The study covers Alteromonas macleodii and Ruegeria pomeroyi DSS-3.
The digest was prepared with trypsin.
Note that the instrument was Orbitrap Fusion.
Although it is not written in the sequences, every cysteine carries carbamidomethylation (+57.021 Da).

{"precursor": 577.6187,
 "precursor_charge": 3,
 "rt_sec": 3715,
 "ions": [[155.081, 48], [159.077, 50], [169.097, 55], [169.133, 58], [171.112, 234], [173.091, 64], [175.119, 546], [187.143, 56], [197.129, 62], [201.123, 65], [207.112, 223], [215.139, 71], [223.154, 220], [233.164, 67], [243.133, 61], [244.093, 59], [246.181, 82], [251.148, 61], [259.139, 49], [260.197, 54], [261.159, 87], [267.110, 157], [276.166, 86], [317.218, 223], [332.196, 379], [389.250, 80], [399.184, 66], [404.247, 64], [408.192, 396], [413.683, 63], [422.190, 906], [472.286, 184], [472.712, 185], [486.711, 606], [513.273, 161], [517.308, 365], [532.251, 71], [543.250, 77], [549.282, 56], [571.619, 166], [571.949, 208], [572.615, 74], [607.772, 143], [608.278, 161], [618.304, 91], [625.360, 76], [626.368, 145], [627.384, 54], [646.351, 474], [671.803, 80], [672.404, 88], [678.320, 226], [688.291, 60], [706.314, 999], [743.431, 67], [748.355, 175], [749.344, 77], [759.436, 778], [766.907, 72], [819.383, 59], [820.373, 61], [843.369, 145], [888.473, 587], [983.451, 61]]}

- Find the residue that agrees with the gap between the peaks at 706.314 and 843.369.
  Observed 137.055, residue mass 137.059, matched to histidine (H).

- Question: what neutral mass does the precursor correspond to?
  The value is 1729.834 Da, the product of (m/z − 1.00728) and 3.

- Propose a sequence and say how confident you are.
  RQYEEHELEQITR - 0.99

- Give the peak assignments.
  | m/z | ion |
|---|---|
| 175.119 | y1 |
| 187.143 | IT-CO internal |
| 197.129 | IT-H2O internal |
| 215.139 | IT internal |
| 243.133 | EL internal |
| 259.139 | y2-NH3 |
| 267.110 | EH internal |
| 276.166 | y2 |
| 389.250 | y3 |
| 422.190 | b6++ |
| 486.711 | b7++ |
| 513.273 | y8++ |
| 517.308 | y4 |
| 543.250 | b8++ |
| 571.619 | precursor-H2O+++ |
| 571.949 | precursor-NH3+++ |
| 607.772 | b9++ |
| 608.278 | b9++ M+1 |
| 646.351 | y5 |
| 671.803 | b10++ |
| 678.320 | a5 |
| 706.314 | b5 |
| 759.436 | y6 |
| 843.369 | b6 |
| 888.473 | y7 |

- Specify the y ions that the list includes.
  y1, y2, y3, y4, y5, y6, y7 and y8.

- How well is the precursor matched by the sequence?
  Error in ppm: -2.4 (calculated m/z 577.6201).

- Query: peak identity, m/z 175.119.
  For m/z 175.119, the assignment is y1: the last residue (R), charge 1+.

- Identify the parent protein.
  Glutamate dehydrogenase (SPO1743, Q5LSM4, Ruegeria pomeroyi), residues 115 to 127.